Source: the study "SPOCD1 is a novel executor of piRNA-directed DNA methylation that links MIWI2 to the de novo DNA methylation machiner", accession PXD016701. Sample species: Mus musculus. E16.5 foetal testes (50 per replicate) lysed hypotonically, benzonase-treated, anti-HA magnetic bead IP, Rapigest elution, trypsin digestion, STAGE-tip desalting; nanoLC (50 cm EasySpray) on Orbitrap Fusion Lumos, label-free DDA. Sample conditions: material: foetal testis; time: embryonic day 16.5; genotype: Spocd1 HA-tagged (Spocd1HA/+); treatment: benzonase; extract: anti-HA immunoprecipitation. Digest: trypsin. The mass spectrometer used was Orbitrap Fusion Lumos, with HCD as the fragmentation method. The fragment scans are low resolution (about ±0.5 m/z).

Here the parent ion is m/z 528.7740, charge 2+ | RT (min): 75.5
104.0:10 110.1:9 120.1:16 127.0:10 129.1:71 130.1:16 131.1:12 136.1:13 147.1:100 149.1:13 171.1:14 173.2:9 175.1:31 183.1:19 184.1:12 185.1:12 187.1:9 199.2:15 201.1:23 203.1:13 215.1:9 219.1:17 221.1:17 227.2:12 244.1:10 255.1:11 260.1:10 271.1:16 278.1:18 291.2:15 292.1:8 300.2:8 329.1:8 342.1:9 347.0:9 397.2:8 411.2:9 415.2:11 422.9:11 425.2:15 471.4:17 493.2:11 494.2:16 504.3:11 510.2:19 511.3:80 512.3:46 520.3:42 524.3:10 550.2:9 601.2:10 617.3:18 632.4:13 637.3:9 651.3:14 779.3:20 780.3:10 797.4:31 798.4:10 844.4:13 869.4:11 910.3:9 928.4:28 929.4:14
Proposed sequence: KMC[Carbamidomethyl]LVFMK
Posterior probability: 99%
Formula: C47H81N11O10S3 | Mass error: +0.4 ppm | Intensity explained: 34% | Species: Mus musculus | Measured neutral mass: 1055.533 Da | Residues whose order the peaks leave open: none
Labelled peaks:
y1: 147.1
y2: 278.1
y3: 425.2
y4: 524.3
y5: 637.3
y6: 797.4
y7: 928.4
b2: 260.1
b5: 632.4
b6: 779.3
b7: 910.3
y1-H2O: 129.1
imm M: 104.0
imm F: 120.1
y6 iso1: 798.4
y7 iso1: 929.4